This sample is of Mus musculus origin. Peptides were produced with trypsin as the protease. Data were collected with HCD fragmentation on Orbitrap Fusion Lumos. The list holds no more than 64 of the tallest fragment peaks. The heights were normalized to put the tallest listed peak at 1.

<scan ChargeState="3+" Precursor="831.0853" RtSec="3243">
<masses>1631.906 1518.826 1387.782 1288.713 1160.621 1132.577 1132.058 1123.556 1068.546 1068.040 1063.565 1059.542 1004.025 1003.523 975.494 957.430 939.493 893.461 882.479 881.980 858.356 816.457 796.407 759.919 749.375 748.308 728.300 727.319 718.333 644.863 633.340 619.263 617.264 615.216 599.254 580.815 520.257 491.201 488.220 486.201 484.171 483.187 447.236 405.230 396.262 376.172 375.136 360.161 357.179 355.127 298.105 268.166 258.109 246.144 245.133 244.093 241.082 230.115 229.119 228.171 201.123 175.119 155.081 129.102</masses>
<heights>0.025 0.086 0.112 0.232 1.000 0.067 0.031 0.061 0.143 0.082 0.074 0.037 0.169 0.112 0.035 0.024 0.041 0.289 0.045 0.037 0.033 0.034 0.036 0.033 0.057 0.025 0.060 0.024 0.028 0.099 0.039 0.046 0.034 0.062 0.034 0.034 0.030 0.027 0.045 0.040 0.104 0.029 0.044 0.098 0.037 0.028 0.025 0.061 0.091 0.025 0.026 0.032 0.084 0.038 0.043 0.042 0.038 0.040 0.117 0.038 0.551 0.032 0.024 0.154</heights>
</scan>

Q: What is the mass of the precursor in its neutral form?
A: 2490.234 Da = 3 × (m/z − 1.00728).

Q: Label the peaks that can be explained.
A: 175.119 y1 | 405.230 y3 | 520.257 y4 | 633.340 y5 | 796.407 y6 | 893.461 y7 | 447.236 y7++ | 1063.565 y9 | 1160.621 y10 | 580.815 y10++ | 1288.713 y11 | 644.863 y11++ | 1387.782 y12 | 1518.826 y13 | 759.919 y13++ | 1631.906 y14 | 816.457 y14++ | 881.980 y15++ | 939.493 y16++ | 1003.523 y18++ | 1068.040 y19++ | 229.119 b2 | 357.179 b3 | 1059.542 y19-NH3++ | 1123.556 y20-NH3++ | 201.123 a2 | 155.081 internal PG | 228.171 internal VK | 230.115 internal QE-CO | 244.093 internal GAD | 245.133 internal ML | 258.109 internal QE | 268.166 internal PGL | 360.161 internal DML | 375.136 internal GADM | 376.172 internal MLM | 396.262 internal KPGL | 491.201 internal DMLM | 882.479 y15++ iso1 | 1004.025 y18++ iso1 | 1068.546 y19++ iso1

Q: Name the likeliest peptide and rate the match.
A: {"DIQEGADMLMVKPGLPYLDMVR": "99%"}

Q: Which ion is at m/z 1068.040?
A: The ion y19++ gives the peak at m/z 1068.040; it corresponds to the last 19 residues (EGADMLMVKPGLPYLDMVR), charge 2+.

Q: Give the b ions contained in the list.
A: b2 and b3.

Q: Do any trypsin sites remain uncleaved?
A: None.